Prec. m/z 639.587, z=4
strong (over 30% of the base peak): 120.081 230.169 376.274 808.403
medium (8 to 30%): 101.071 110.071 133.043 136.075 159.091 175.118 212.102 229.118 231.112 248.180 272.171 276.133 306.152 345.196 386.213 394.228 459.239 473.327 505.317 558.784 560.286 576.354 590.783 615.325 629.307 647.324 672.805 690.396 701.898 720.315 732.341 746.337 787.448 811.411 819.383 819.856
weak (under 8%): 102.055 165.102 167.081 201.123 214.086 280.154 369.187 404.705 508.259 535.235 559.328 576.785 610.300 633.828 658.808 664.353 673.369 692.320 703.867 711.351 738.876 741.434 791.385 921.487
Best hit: (tmt)-REDFQM(ox)QLLSQFPNAEK(tmt) (0.99)
Mods: a TMT 6/10/11-plex tag on the N-terminus, oxidation on M6 and a TMT 6/10/11-plex tag on K17; Theoretical neutral mass: 2554.3256 Da; Source protein: Dedicator of cytokinesis protein 2 (Dock2, Q8C3J5); Protein positions: 1370-1386; Order taken from the database: R1-Q7, S10-Q11
Ion assignments: {"imm Q": 101.071, "imm E": 102.055, "imm F": 120.081, "whole tag": 230.169, "y(1)": 376.274, "y(5)^2": 394.228, "y(2)": 505.317, "y(3)-NH3": 559.328, "y(3)": 576.354, "b(7)^2": 590.783, "b(8)^2": 647.324, "y(4)-NH3": 673.369, "y(4)": 690.396, "b(9)^2": 703.867, "b(10)-NH3^2": 738.876, "y(5)": 787.448, "b(11)^2": 811.411}

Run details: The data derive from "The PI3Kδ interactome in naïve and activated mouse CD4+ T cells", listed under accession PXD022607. The sample was obtained from Mus musculus. Sample conditions: material: CD4+ T cell blasts; extract: streptavidin affinity purification; mixed: p110δ-AviTag vs control pull-down, unstimulated vs TCR-stimulated. The digest was prepared with trypsin. Peptides were fragmented with HCD and the spectra were recorded on Q Exactive Plus.